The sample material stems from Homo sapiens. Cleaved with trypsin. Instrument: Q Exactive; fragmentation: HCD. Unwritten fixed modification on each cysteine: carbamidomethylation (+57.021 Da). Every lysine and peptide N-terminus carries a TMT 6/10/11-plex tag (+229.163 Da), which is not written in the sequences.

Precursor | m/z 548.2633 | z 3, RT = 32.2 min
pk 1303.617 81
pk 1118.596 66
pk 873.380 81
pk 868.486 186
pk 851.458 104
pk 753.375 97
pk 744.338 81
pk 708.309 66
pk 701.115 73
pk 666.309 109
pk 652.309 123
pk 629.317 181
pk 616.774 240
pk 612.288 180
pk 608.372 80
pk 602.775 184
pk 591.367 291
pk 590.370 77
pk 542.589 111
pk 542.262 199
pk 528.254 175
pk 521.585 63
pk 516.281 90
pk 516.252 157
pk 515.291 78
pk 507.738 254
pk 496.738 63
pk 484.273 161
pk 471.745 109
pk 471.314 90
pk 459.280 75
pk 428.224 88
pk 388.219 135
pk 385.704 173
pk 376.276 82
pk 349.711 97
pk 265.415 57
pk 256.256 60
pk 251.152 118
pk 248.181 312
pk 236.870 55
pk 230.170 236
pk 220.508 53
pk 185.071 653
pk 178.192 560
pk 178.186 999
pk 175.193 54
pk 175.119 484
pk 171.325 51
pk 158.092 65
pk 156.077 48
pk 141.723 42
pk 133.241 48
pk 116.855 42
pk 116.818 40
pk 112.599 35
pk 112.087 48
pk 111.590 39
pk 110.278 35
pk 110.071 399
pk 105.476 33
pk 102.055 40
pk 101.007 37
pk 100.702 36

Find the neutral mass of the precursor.
The value is 1641.768 Da, the product of (m/z − 1.00728) and 3.

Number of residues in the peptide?
11 residues.

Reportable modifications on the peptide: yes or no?
Yes. Modification(s): dioxidation on W8.

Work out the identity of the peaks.
175.119,y1
629.317,y4
744.338,y5
873.380,y6
251.152,b2++
385.704,b5++
507.738,b7++
616.774,b8++
666.309,b9++
158.092,y1-NH3
612.288,y4-NH3
484.273,b2-NH3
753.375,b5-NH3
542.262,p-H2O+++
542.589,p-NH3+++
102.055,imm. E
110.071,imm. H
112.087,imm. R-NH3
230.170,intact tag

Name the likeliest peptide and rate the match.
DRPGDEDW(diox)VHR, probability 90%

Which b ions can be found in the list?
b2, b5, b7, b8 and b9.

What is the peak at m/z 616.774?
The signal at m/z 616.774 is annotated b8++: the first 8 residues (DRPGDEDW), charge 2+.

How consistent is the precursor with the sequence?
The calculated m/z equals 548.2639; accordingly, the error equals -1.1 ppm.